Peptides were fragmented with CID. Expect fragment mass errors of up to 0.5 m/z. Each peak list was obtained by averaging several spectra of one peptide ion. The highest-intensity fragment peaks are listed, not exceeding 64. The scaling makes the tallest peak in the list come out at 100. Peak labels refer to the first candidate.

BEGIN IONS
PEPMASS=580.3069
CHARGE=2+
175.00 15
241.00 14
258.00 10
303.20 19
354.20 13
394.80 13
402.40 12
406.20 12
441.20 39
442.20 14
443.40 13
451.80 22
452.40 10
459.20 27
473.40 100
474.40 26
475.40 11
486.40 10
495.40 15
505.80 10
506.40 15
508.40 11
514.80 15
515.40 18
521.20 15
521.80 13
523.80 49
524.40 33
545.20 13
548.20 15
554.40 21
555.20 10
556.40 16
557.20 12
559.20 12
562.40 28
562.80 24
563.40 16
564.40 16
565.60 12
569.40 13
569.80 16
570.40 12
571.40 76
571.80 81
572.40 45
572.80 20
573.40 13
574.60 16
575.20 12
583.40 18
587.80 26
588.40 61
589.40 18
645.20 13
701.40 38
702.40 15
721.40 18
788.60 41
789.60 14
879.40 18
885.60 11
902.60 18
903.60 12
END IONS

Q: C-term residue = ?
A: Arginine, written R.

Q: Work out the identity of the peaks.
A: {"y1 +R": 175.00, "y2 +K": 303.20, "y3 +V": 402.40, "y4 +A": 473.40, "y5 +D": 588.40, "y6 +I": 701.40, "y7 +S": 788.60, "y7^2": 394.80, "y8 +N": 902.60, "y9^2 +S": 495.40, "y10^2 +G": 523.80, "b3 +(ac)-AGS": 258.00, "b5 +NS": 459.20, "b4-H2O": 354.20, "b5-H2O": 441.20, "b6-H2O": 554.40, "precursor-H2O^2": 571.80, "y4 isotope": 474.40, "y5 isotope": 589.40, "y6 isotope": 702.40, "y7 isotope": 789.60, "y8 isotope": 903.60}

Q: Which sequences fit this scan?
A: (ac)-AGSNSIDAVKR (confident)

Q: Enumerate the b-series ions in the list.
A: b3 and b5.

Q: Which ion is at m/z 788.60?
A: The ion y7 accounts for m/z 788.60: the last 7 residues (SIDAVKR), charge 1+.

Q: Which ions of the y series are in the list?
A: y1, y2, y3, y4, y5, y6, y7, y8, y9 and y10.